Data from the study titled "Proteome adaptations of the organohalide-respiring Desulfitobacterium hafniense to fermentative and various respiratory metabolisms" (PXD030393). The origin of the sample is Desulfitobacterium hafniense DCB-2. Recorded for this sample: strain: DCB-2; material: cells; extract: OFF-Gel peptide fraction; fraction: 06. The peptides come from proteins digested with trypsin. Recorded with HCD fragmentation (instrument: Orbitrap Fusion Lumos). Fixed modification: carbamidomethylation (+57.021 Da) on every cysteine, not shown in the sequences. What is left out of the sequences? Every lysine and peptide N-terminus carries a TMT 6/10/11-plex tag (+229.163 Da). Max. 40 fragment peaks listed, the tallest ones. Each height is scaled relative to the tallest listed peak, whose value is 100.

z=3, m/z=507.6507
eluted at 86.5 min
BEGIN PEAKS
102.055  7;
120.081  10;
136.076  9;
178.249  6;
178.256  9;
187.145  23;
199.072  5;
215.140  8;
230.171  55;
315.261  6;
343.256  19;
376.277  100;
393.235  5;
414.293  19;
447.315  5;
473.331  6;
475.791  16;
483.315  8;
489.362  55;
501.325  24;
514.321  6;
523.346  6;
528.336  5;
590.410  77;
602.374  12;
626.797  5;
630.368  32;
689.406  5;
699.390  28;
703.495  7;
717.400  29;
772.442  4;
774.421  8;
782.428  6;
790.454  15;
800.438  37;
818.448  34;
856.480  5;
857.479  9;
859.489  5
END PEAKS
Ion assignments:
mz,ion
376.277,y(1)+ +K
489.362,y(2)+ +L
590.410,y(3)+ +T
703.495,y(4)+ +I
343.256,b(1)+ +L
414.293,b(2)+ +A
501.325,b(3)+ +S
630.368,b(4)+ +E
717.400,b(5)+ +S
818.448,b(6)+ +T
483.315,b(3)-H2O+
699.390,b(5)-H2O+
800.438,b(6)-H2O+
315.261,a(1)+
473.331,a(3)+
602.374,a(4)+
689.406,a(5)+
790.454,a(6)+
187.145,internal-TI-CO
215.140,internal-TI
102.055,imm. E
230.171,whole tag
Sequence: LASESTITLK
Reliability: near certain
Modifications: only the fixed ones
Chemical formula: C62[13C]8H123N13[15N]2O21
Theoretical neutral mass: 1519.9227 Da
Error: +5.0 ppm
Share of listed intensity explained: 83%
Bond coverage: 9 of 9
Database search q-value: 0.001
Observed mass: 1519.930 Da
Order not shown by the fragments: none